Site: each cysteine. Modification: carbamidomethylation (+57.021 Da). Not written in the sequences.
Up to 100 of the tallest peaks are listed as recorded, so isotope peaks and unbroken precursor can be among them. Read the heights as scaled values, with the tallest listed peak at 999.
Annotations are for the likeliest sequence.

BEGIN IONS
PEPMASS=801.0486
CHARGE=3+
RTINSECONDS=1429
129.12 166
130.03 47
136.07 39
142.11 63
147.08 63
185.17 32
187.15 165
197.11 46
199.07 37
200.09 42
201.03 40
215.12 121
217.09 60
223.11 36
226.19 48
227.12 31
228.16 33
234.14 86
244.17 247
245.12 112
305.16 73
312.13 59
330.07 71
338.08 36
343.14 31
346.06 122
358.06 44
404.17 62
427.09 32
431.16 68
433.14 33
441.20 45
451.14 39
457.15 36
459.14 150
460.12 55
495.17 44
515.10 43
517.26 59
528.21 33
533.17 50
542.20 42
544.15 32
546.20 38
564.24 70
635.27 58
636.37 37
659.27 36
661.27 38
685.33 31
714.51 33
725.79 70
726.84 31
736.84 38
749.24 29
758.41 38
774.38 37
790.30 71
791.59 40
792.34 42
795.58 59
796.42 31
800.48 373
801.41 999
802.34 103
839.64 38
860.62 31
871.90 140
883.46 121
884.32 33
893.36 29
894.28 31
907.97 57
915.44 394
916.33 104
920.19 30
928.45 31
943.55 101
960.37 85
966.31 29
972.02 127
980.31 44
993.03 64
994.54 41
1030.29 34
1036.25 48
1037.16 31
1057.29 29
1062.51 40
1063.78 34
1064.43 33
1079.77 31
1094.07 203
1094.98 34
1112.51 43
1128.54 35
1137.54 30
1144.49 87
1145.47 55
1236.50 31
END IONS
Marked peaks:
129.12	y(1)-H2O
136.07	imm Y
147.08	y(1)
187.15	a(2)
197.11	b(2)-H2O
215.12	b(2)
217.09	y(2)-NH3
234.14	y(2)
305.16	y(3)
312.13	b(3)-H2O
330.07	b(3)
404.17	y(4)
431.16	a(4)
441.20	b(4)-H2O
459.14	b(4)
460.12	b(4) M+1
533.17	y(5)
659.27	b(6)
661.27	y(6)
725.79	y(13)²⁺
774.38	y(7)
790.30	y(14)²⁺
871.90	y(15)²⁺
915.44	y(16)²⁺
960.37	y(9)
972.02	y(17)²⁺
1094.07	y(19)²⁺
1137.54	a(10)
1144.49	y(20)²⁺
1236.50	y(11)
Rank 1: ITDEISYEDVEM[+15.9949]GELKEVASK, 0.99
Chemical formula: C102H165N23O41S | Calculated mass: 2400.1254 Da | Share of listed intensity explained: 37% | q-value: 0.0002 | Organism: Drosophila melanogaster | Order not fixed by the main ion series: D9-V10, E11-M12, G13-E14

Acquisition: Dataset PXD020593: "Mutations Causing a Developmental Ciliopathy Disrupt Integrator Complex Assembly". The study's record names Drosophila melanogaster and Homo sapiens. The study identifies INTS13 germline variants in families with an oral-facial-digital ciliopathy and tests how they affect Integrator complex assembly. These runs are affinity pull-downs from nuclear extracts of S2 cells expressing tagged wild-type INTS13, the two patient-derived INTS13 variants, or INTS15, compared with control pull-downs, to identify co-purifying Integrator subunits. Digestion: trypsin. Data acquired on Orbitrap Fusion. Fragment tolerance: 0.5 m/z.